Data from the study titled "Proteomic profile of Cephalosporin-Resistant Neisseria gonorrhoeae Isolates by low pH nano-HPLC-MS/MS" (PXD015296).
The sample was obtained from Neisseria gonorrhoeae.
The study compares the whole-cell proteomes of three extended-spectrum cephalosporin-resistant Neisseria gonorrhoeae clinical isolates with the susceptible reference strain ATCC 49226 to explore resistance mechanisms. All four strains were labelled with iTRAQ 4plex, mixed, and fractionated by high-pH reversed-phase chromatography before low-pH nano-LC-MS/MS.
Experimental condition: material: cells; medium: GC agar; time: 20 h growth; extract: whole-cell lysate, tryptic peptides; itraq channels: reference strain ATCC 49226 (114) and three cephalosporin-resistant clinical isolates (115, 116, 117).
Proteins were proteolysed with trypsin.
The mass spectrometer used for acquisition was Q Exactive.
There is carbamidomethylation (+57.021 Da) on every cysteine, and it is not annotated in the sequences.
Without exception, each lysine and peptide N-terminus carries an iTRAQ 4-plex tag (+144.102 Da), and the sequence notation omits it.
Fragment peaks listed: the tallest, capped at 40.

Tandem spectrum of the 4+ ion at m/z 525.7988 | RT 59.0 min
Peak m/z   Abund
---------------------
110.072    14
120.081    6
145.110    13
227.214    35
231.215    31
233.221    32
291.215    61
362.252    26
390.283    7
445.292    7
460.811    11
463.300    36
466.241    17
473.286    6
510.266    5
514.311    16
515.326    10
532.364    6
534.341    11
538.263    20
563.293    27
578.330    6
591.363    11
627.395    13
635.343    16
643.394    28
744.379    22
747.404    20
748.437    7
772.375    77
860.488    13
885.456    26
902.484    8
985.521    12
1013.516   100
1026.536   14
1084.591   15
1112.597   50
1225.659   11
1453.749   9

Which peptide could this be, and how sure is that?
ETYPHIQVIGGNIATAK, high

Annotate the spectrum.
b7 1013.516
b5 772.375
y1 291.215
b8 1112.597
y3 463.300
b6 885.456
y2 362.252
a5 744.379
b3 538.263
a8 1084.591
Imm-H 110.072
whole tag 145.110
a7 985.521
y4 534.341
b9 1225.659
b12 1453.749
y3-H2O 445.292
a3 510.266

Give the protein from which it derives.
Inosine-5'-monophosphate dehydrogenase (guaB, A0AAX2BZS2), residues 266 to 282 (not unique: other genes encoding it, 1).

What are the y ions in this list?
y1, y2, y3 and y4.

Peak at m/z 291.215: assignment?
m/z 291.215 is due to y1, that is, the last residue (K), charge 1+.

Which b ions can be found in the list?
b3, b5, b6, b7, b8, b9 and b12.